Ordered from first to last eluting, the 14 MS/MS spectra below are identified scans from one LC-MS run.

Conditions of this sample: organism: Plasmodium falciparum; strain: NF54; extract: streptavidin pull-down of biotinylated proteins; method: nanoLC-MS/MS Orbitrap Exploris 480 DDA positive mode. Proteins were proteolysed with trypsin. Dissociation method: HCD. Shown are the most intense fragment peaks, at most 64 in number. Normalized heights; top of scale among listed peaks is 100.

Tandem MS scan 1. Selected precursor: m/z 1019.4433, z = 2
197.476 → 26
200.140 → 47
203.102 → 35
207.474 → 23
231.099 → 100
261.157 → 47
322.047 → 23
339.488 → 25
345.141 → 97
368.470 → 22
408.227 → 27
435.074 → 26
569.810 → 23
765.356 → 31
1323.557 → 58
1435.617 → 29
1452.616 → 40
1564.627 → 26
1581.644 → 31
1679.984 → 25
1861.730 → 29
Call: TENIQENNNDTNNEFNK
Conf.: 90%
Formula: C81H124N26O36 | Backbone bonds with an ion: 7 of 16
Fragment annotation: y2 = 261.157, y3 = 408.227, y6 = 765.356, y11 = 1323.557, y12 = 1452.616, b2 = 231.099, b3 = 345.141, a2 = 203.102

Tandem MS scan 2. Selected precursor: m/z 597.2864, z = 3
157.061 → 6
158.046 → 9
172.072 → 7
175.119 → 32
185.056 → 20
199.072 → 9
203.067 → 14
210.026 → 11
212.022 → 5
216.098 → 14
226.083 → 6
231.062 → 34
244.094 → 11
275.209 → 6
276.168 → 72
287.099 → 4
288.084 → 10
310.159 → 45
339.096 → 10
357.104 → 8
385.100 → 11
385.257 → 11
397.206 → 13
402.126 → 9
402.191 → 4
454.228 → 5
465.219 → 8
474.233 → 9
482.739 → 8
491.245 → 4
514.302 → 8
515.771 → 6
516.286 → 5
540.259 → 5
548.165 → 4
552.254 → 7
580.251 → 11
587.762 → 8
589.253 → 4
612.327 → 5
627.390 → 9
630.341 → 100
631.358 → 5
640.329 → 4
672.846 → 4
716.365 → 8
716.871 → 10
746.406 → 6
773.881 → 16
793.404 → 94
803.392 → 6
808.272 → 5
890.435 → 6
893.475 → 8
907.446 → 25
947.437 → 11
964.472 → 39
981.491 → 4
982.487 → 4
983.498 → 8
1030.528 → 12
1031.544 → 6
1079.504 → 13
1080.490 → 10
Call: NEDSSNIHFDENIKK
Conf.: 90%
Formula: C75H116N22O29 | Backbone bonds with an ion: 7 of 14
Fragment annotation: y2 = 275.209, y6 = 746.406, y7 = 893.475, y8 = 1030.528, y8++ = 515.771, y11++ = 672.846, y12++ = 716.365, y13++ = 773.881, b2 = 244.094, b2-H2O = 226.083, a2 = 216.098, y12++ M+1 = 716.871

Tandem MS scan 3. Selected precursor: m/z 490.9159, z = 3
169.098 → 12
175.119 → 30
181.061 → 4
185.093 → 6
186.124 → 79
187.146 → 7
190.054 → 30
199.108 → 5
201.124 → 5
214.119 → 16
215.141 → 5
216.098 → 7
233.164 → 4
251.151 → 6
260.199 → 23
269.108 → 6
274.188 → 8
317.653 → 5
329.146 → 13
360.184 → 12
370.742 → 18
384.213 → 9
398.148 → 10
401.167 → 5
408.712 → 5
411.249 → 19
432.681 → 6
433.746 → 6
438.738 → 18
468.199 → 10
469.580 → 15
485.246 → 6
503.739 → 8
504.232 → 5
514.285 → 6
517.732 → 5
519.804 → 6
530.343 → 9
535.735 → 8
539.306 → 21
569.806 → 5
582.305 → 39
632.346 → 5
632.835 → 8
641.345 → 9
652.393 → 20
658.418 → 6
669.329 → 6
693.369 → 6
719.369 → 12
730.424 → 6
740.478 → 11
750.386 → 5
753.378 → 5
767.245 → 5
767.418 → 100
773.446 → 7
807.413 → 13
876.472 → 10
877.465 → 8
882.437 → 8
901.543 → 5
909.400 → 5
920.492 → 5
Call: [+42.0106]-M[+15.9949]ENHKDDAVLLK
Conf.: 90%
Formula: C62H103N17O22S | Backbone bonds with an ion: 7 of 11
Fragment annotation: y2 = 260.199, y3++ = 187.146, y6 = 658.418, y7 = 773.446, y8 = 901.543, y9++ = 519.804, y11++ = 641.345, b1 = 190.054, y11-H2O++ = 632.346, y11-NH3++ = 632.835, parent-CH4SO+++ = 469.580, parent-NH3+++ = 485.246

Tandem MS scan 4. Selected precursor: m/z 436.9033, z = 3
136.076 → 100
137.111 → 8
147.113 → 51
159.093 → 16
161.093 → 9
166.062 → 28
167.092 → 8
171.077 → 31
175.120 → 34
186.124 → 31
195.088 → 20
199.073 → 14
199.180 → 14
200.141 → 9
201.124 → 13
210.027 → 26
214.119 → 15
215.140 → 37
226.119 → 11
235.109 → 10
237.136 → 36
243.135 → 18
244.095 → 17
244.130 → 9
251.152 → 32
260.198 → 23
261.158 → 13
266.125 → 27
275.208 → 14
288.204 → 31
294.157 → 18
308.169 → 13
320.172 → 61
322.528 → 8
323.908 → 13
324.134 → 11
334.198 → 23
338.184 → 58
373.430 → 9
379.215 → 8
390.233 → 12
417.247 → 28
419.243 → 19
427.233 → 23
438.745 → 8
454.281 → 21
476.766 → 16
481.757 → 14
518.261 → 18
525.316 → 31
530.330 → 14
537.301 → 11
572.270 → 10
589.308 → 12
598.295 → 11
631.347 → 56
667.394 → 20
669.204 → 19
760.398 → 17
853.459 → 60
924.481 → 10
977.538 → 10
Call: LENVGEHIIER
Conf.: 99%
Formula: C56H93N17O19 | Backbone bonds with an ion: 7 of 10
Fragment annotation: y1 = 175.120, y3 = 417.247, y4 = 530.330, y5 = 667.394, y5++ = 334.198, y7 = 853.459, y7++ = 427.233, y8++ = 476.766, b2 = 243.135, y10-H2O++ = 589.308, a2 = 215.140, internal GEH = 324.134

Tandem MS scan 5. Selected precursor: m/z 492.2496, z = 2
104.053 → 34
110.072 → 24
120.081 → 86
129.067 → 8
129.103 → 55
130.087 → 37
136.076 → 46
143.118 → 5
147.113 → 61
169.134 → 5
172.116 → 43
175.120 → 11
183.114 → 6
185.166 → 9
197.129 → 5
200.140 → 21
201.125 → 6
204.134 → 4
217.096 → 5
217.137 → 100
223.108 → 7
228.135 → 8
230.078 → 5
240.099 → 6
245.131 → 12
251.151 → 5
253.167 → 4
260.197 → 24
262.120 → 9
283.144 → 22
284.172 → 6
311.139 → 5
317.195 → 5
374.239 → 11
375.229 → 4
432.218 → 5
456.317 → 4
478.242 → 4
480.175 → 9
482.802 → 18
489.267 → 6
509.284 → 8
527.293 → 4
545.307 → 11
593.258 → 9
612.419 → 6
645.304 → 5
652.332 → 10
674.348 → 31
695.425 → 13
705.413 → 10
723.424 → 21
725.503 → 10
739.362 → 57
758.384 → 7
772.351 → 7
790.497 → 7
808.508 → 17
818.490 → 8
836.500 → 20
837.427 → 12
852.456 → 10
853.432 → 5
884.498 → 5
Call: MISYDNLK
Conf.: 99%
Formula: C43H70N10O14S | Backbone bonds with an ion: 7 of 7
Fragment annotation: y1 = 147.113, y2 = 260.197, y3 = 374.239, y4 = 489.267, y5 = 652.332, y6 = 739.362, y7 = 852.456, b2 = 245.131, y1-H2O = 129.103, y1-NH3 = 130.087, a2 = 217.137, internal SYDN = 480.175, imm(M) = 104.053, imm(Y) = 136.076

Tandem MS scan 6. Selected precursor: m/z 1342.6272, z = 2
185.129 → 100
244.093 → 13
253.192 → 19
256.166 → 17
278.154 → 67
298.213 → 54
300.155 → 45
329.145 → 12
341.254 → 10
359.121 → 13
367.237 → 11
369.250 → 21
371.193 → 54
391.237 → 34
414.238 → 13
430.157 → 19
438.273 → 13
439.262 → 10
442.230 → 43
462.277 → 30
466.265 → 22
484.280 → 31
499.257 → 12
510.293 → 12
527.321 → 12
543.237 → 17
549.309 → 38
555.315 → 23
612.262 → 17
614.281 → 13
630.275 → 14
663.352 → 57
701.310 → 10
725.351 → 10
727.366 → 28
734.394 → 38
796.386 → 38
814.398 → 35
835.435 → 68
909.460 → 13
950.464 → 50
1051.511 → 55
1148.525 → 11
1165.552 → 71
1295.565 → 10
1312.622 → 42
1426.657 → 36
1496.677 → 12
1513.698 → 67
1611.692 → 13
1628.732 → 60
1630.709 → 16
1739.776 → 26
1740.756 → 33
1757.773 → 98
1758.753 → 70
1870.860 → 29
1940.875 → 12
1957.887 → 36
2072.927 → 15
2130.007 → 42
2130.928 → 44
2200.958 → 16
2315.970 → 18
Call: IALADAGDSIEDSNFNTDTANSAIMK
Conf.: 99%
Formula: C111H178N30O45S | Backbone bonds with an ion: 23 of 25
Fragment annotation: y2 = 278.154, y3 = 391.237, y4 = 462.277, y5 = 549.309, y6 = 663.352, y7 = 734.394, y8 = 835.435, y9 = 950.464, y10 = 1051.511, y11 = 1165.552, y12 = 1312.622, y13 = 1426.657, y14 = 1513.698, y15 = 1628.732, y16 = 1757.773, y17 = 1870.860, y18 = 1957.887, y19 = 2072.927, y21 = 2200.958, y22 = 2315.970, b2 = 185.129, b3 = 298.213, b4 = 369.250, b5 = 484.280, b6 = 555.315, b8 = 727.366, b9 = 814.398, y11-NH3 = 1148.525, y14-NH3 = 1496.677, y15-NH3 = 1611.692, y16-H2O = 1739.776, y16-NH3 = 1740.756, y18-NH3 = 1940.875, b5-H2O = 466.265, b9-H2O = 796.386, b10-H2O = 909.460, a4 = 341.254, a6 = 527.321, internal DAG = 244.093, internal ALA = 256.166, internal LAD = 300.155, internal DAGD = 359.121, internal ALAD = 371.193

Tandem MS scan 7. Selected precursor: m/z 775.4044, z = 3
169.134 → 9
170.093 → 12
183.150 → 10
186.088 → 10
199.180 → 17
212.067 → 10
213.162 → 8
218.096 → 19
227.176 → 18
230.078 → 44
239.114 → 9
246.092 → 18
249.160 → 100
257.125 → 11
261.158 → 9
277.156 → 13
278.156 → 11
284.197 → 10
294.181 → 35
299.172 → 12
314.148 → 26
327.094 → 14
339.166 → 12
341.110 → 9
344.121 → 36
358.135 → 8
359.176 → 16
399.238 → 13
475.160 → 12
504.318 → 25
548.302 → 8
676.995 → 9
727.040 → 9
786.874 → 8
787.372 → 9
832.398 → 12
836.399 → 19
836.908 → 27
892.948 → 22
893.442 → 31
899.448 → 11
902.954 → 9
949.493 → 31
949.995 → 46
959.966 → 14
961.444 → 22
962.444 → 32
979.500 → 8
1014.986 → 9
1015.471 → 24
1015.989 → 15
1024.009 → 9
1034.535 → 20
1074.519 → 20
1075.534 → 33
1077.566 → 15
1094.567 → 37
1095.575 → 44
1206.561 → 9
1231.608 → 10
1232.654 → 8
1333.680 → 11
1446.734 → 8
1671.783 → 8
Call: GAQGIIIVYDVTDRDSFNNVK
Conf.: 90%
Formula: C102H162N28O34 | Backbone bonds with an ion: 7 of 20
Fragment annotation: y8 = 979.500, y13++ = 786.874, y14 = 1671.783, y14++ = 836.399, y15++ = 892.948, y16++ = 949.493, y18++ = 1034.535, b3 = 257.125, b4 = 314.148, b3-H2O = 239.114, y13++ M+1 = 787.372, y14++ M+1 = 836.908, y15++ M+1 = 893.442, y16++ M+1 = 949.995
Likely also present: DNNMIEYYDLMK (2+, m/z 774.84): b2 = 230.078, y2 = 278.156, b3 = 344.121, b4 = 475.160, y6 = 832.398, y8 = 1074.519

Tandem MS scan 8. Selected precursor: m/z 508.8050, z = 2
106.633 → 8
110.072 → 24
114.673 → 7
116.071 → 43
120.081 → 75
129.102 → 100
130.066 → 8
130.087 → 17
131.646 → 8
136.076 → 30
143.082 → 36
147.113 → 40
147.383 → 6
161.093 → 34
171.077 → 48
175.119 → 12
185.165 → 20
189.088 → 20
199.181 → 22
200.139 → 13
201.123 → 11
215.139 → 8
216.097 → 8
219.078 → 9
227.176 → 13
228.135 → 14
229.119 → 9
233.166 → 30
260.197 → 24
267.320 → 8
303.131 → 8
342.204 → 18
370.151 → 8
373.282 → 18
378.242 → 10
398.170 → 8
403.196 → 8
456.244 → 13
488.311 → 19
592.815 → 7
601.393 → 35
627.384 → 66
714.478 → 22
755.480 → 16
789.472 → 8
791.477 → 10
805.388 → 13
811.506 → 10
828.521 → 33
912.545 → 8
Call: STNLIDLLK
Conf.: 99%
Formula: C45H81N11O15 | Backbone bonds with an ion: 7 of 8
Fragment annotation: y1 = 147.113, y2 = 260.197, y3 = 373.282, y4 = 488.311, y5 = 601.393, y6 = 714.478, y7 = 828.521, b2 = 189.088, b3 = 303.131, y1-H2O = 129.102, y1-NH3 = 130.087, y8-NH3 = 912.545, b2-H2O = 171.077, a2 = 161.093, internal LID = 342.204, internal NLID = 456.244

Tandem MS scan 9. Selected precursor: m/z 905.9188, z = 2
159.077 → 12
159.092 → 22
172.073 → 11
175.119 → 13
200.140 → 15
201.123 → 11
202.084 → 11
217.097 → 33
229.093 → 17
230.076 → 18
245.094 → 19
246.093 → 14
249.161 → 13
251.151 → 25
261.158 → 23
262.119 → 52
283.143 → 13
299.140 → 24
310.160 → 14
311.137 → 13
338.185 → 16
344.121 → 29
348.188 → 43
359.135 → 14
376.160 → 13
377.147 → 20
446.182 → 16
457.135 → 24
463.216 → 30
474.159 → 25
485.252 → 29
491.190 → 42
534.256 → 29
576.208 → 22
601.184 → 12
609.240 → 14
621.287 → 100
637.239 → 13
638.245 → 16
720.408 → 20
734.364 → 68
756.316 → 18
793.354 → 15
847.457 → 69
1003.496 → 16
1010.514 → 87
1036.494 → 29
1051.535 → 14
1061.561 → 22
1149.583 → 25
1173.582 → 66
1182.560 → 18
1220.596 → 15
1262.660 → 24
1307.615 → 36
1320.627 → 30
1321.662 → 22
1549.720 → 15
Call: FNNDFYYLLSADSNK
Conf.: 99%
Formula: C83H115N19O27 | Backbone bonds with an ion: 12 of 14
Fragment annotation: y2 = 261.158, y3 = 348.188, y4 = 463.216, y5 = 534.256, y6 = 621.287, y7 = 734.364, y8 = 847.457, y9 = 1010.514, y10 = 1173.582, y11 = 1320.627, y13 = 1549.720, b2 = 262.119, b3 = 376.160, b4 = 491.190, b5 = 638.245, y4-NH3 = 446.182, b2-NH3 = 245.094, b3-NH3 = 359.135, b4-NH3 = 474.159, internal SA = 159.077, internal LS = 201.123, internal SN = 202.084, internal NN = 229.093, internal ND = 230.076, internal FY-CO = 283.143, internal FY = 311.137, internal NND = 344.121, internal NDF = 377.147

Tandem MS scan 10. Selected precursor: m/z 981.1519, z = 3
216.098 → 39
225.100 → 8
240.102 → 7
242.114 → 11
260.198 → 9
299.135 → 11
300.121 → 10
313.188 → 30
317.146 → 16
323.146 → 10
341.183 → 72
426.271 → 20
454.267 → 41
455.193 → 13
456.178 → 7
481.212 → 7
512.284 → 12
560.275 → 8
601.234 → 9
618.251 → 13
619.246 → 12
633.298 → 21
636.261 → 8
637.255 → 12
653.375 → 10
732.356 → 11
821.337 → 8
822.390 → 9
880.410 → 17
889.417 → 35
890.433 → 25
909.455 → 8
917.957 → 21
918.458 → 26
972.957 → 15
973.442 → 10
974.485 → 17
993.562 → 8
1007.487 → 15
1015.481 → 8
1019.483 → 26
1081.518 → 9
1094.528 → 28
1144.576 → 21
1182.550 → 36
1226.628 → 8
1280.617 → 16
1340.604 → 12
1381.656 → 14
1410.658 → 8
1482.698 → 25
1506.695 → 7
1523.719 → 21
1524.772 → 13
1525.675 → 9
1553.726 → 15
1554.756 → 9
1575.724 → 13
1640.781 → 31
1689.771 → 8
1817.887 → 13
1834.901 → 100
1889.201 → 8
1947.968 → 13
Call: TNTSSYPSGVIPTINNIYENTYHDIK
Conf.: 90%
Formula: C130H197N33O45 | Backbone bonds with an ion: 11 of 25
Fragment annotation: y2 = 260.198, y4 = 512.284, y7 = 890.433, y8 = 1019.483, y9 = 1182.550, y12 = 1523.719, y15 = 1834.901, y15++ = 917.957, y16 = 1947.968, y16++ = 974.485, y20++ = 1144.576, b2 = 216.098, b3 = 317.146, y12-NH3 = 1506.695, y15-NH3 = 1817.887, y15-NH3++ = 909.455, b3-H2O = 299.135, b3-NH3 = 300.121, b6-H2O = 636.261, b6-NH3 = 637.255, b8-NH3 = 821.337, internal PSG = 242.114, internal PSGV = 341.183, internal PSGVI = 454.267, y15++ M+1 = 918.458

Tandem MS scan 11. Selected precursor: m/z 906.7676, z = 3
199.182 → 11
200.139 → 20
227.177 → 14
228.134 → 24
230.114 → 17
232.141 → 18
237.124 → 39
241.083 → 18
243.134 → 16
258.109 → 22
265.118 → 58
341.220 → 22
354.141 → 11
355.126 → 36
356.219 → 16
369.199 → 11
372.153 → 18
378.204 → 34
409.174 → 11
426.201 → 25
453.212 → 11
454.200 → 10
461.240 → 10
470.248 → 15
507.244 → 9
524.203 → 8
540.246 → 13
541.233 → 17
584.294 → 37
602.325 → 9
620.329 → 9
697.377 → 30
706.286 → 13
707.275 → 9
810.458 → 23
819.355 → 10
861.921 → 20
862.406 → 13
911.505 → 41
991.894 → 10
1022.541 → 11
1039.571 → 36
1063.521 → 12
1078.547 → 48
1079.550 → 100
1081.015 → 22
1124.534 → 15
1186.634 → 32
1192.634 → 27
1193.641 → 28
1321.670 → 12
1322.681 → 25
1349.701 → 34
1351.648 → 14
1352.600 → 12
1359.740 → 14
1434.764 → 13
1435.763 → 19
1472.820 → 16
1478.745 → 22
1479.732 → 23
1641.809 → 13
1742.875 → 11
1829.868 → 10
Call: QENVSPSFSTYEYFQTLINTHGR
Conf.: 99%
Formula: C121H176N32O40 | Backbone bonds with an ion: 18 of 22
Fragment annotation: y2 = 232.141, y3 = 369.199, y4 = 470.248, y5 = 584.294, y6 = 697.377, y7 = 810.458, y8 = 911.505, y9 = 1039.571, y10 = 1186.634, y11 = 1349.701, y12 = 1478.745, y13 = 1641.809, y14 = 1742.875, y15 = 1829.868, y18++ = 1081.015, y19++ = 1124.534, b2 = 258.109, b3 = 372.153, y9-NH3 = 1022.541, b2-NH3 = 241.083, b3-H2O = 354.141, b3-NH3 = 355.126, b4-H2O = 453.212, b4-NH3 = 454.200, b5-H2O = 540.246, b5-NH3 = 541.233, a2 = 230.114, internal LI-CO = 199.182, internal IN-CO = 200.139, internal LI = 227.177, internal IN = 228.134, internal TY-CO = 237.124, internal TY = 265.118, internal LIN = 341.220

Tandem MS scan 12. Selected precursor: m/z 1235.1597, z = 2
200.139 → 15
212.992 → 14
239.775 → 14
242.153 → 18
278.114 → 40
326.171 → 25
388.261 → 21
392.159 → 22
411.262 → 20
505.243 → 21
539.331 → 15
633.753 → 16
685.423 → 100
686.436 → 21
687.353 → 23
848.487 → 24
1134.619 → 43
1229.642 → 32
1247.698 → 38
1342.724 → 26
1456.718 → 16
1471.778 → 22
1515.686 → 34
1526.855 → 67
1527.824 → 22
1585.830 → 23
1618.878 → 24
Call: YNNIFSIEQILGTQYPSILQK
Conf.: 90%
Formula: C114H177N27O34 | Backbone bonds with an ion: 8 of 20
Fragment annotation: y3 = 388.261, y6 = 685.423, y7 = 848.487, y10 = 1134.619, y11 = 1247.698, b2 = 278.114, b3 = 392.159, b4 = 505.243, internal QI = 242.153, internal PSIL = 411.262

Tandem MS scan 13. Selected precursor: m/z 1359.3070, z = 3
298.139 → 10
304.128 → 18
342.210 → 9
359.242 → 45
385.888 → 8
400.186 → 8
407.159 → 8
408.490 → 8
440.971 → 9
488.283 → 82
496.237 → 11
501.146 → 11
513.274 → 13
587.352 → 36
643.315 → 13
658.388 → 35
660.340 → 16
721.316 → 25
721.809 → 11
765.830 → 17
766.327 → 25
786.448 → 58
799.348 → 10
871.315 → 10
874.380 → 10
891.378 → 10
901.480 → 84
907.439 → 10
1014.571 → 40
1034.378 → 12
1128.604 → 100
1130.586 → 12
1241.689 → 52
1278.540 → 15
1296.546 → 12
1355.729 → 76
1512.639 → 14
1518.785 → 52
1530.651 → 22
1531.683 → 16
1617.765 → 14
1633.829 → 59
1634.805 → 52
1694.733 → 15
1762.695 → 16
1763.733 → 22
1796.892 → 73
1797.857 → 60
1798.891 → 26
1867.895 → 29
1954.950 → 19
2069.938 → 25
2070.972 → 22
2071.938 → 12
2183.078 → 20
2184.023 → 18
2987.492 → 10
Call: VEGNLFSC[+57.0215]GSGSTYAYSILDSAYDYNLNLDQAVELAR
Conf.: 99%
Formula: C178H267N45O63S | Backbone bonds with an ion: 22 of 36
Fragment annotation: y3 = 359.242, y4 = 488.283, y5 = 587.352, y6 = 658.388, y7 = 786.448, y8 = 901.480, y9 = 1014.571, y10 = 1128.604, y11 = 1241.689, y12 = 1355.729, y13 = 1518.785, y14 = 1633.829, y15 = 1796.892, y16 = 1867.895, y17 = 1954.950, y18 = 2069.938, y19 = 2183.078, b4 = 400.186, b5 = 513.274, b6 = 660.340, b13 = 1296.546, b15 = 1530.651, y3-NH3 = 342.210, b5-NH3 = 496.237, b6-NH3 = 643.315, b13-H2O = 1278.540, b15-H2O = 1512.639, b17-NH3 = 1763.733

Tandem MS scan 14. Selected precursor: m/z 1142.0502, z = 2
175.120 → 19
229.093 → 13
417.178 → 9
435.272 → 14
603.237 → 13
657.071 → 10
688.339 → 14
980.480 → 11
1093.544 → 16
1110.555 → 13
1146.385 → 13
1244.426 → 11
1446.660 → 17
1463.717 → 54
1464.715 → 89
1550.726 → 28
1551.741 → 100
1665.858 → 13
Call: YDLNNISPSWLNAMNDFLR
Conf.: 90%
Formula: C102H151N27O31S | Backbone bonds with an ion: 6 of 18
Fragment annotation: y1 = 175.120, y3 = 435.272, y8 = 980.480, y9 = 1093.544, y12 = 1463.717, y13 = 1550.726, y12-NH3 = 1446.660, b5-NH3 = 603.237, y12 M+1 = 1464.715